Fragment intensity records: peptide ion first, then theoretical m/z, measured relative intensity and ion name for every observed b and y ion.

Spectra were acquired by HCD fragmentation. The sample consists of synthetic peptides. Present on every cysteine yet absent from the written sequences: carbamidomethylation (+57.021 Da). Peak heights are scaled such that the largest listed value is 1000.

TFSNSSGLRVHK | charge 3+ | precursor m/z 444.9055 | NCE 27
BEGIN PEAKS
147.113/50 [y1]
249.123/130 [b2]
284.172/20 [y2]
398.743/10 [y7^2]
442.259/80 [y8^2]
499.281/120 [y9^2]
525.272/30 [b10^2]
542.797/1000 [y10^2]
593.802/20 [b11^2]
616.331/190 [y11^2]
709.447/30 [y6]
796.479/40 [y7]
883.511/40 [y8]
END PEAKS

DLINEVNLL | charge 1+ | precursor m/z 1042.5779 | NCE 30
BEGIN PEAKS
229.118/640 [b2]
342.202/490 [b3]
456.245/550 [b4]
585.288/1000 [b5]
684.356/340 [b6]
798.399/100 [b7]
911.483/340 [b8]
END PEAKS

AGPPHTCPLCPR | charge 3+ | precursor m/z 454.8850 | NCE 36
BEGIN PEAKS
129.066/320 [b2]
175.119/480 [y1]
226.119/40 [b3]
272.172/340 [y2]
321.673/50 [y5^2]
432.202/630 [y3]
520.742/320 [y8^2]
545.286/280 [y4]
569.268/170 [y9^2]
617.795/130 [y10^2]
642.339/1000 [y5]
802.370/600 [y6]
903.418/930 [y7]
1040.476/300 [y8]
1137.529/390 [y9]
END PEAKS

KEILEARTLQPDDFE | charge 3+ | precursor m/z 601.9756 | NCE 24
BEGIN PEAKS
148.060/580 [y1]
295.129/190 [y2]
371.229/20 [b3]
410.156/20 [y3]
484.313/10 [b4]
527.816/80 [b9^2]
591.846/990 [b10^2]
613.356/10 [b5]
622.235/240 [y5]
640.372/10 [b11^2]
697.886/110 [b12^2]
755.399/1000 [b13^2]
828.933/620 [b14^2]
1054.625/20 [b9]
1182.684/20 [b10]
END PEAKS

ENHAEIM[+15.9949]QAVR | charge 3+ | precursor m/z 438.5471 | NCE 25
BEGIN PEAKS
175.119/170 [y1]
237.145/20 [y4^2]
274.187/260 [y2]
291.119/20 [b5^2]
310.663/180 [y5^2]
345.224/510 [y3]
347.661/30 [b6^2]
367.205/60 [y6^2]
381.152/70 [b3]
421.179/80 [b7^2]
452.189/80 [b4]
473.283/1000 [y4]
485.208/30 [b8^2]
535.774/20 [y9^2]
581.231/440 [b5]
592.796/10 [y10^2]
620.318/220 [y5]
694.315/380 [b6]
733.403/10 [y6]
841.351/70 [b7]
END PEAKS

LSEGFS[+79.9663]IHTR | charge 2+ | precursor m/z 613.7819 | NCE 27
BEGIN PEAKS
175.119/350 [y1]
201.123/910 [b2]
276.167/520 [y2]
330.166/110 [b3]
387.187/160 [b4]
413.226/930 [y3]
449.203/430 [y7^2]
513.724/420 [y8^2]
526.310/360 [y4]
534.256/80 [b5]
557.240/1000 [y9^2]
693.308/540 [y5]
840.376/120 [y6]
897.398/780 [y7]
951.397/60 [b8]
1026.440/360 [y8]
1113.472/380 [y9]
END PEAKS

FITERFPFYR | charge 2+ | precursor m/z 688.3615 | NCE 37
BEGIN PEAKS
175.119/1000 [y1]
261.160/316 [b2]
338.182/112 [y2]
362.207/71 [b3]
365.190/20 [y5^2]
443.240/347 [y6^2]
485.251/61 [y3]
507.761/71 [y7^2]
558.285/82 [y8^2]
582.303/623 [y4]
601.306/20 [b9^2]
614.827/92 [y9^2]
647.351/316 [b5]
729.372/500 [y5]
794.420/143 [b6]
885.473/20 [y6]
891.472/31 [b7]
1038.541/214 [b8]
1115.563/41 [y8]
1201.604/112 [b9]
END PEAKS

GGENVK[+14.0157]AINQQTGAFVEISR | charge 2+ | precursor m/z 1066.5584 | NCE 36
BEGIN PEAKS
175.119/260 [y1]
244.093/240 [b3]
358.136/320 [b4]
375.235/240 [y3]
457.204/290 [b5]
504.278/80 [y4]
670.352/670 [b7]
750.414/90 [y6]
783.436/480 [b8]
838.460/520 [y15^2]
878.473/260 [y8]
897.479/90 [b9]
979.521/270 [y9]
1107.579/260 [y10]
1235.638/340 [y11]
1349.681/1000 [y12]
1462.765/480 [y13]
1533.802/770 [y14]
1675.913/280 [y15]
END PEAKS

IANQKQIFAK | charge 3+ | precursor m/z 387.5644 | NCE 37
BEGIN PEAKS
147.113/1000 [y1]
183.113/40 [y3^2]
185.128/170 [b2]
218.150/710 [y2]
299.171/60 [b3]
365.218/630 [y3]
367.732/70 [y6^2]
472.272/40 [b8^2]
478.302/270 [y4]
524.301/80 [y9^2]
606.361/220 [y5]
683.383/120 [b6]
734.456/260 [y6]
862.515/70 [y7]
END PEAKS